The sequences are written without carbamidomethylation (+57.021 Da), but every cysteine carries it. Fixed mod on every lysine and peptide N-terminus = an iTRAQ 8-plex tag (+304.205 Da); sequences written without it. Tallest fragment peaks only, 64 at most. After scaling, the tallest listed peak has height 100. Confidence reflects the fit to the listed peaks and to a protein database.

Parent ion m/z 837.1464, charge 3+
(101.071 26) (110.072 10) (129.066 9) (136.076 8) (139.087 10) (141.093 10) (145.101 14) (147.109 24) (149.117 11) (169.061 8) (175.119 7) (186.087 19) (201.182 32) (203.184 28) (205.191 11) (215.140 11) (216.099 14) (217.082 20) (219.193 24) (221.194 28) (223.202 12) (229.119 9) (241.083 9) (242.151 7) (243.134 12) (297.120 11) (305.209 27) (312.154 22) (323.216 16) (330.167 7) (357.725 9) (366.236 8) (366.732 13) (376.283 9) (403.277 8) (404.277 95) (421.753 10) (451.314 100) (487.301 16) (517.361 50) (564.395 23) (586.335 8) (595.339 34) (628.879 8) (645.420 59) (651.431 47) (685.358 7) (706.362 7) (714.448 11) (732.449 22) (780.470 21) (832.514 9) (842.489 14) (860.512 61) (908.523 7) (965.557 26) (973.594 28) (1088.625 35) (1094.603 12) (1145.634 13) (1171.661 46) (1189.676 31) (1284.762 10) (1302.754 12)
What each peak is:
m/z 451.314: y1
m/z 564.395: y2
m/z 651.431: y3
m/z 780.470: y4
m/z 908.523: y5
m/z 965.557: y6
m/z 1094.603: y7
m/z 404.277: b1
m/z 517.361: b2
m/z 645.420: b3
m/z 732.449: b4
m/z 860.512: b5
m/z 973.594: b6
m/z 1088.625: b7
m/z 1189.676: b8
m/z 1302.754: b9
m/z 595.339: y8-H2O^2+
m/z 714.448: b4-H2O
m/z 842.489: b5-H2O
m/z 1171.661: b8-H2O
m/z 1284.762: b9-H2O
m/z 376.283: a1
m/z 832.514: a5
m/z 186.087: GQ internal
m/z 215.140: TL internal
m/z 217.082: DT internal
m/z 229.119: LD internal
m/z 243.134: LE internal
m/z 101.071: Imm-Q
m/z 305.209: cleaved tag
Possible sequences:
1. VLQSQLDTLLEGQESIK	99%
PTMs: only the fixed ones | Elemental formula: C96[13C]14H189N27[15N]2O36 | Theoretical neutral mass: 2508.4260 Da | Precursor error: -3.5 ppm | Explained intensity: 67% | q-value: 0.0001 | Stretches of unproven order: none

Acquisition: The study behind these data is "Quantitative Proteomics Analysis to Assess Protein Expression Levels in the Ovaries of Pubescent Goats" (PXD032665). Species sampled: Capra hircus. Experimental condition: strain: Anhui white goat; material: ovary; itraq mix: prepubertal and pubertal ovaries. Cleaved with trypsin. Data were collected on Q Exactive HF.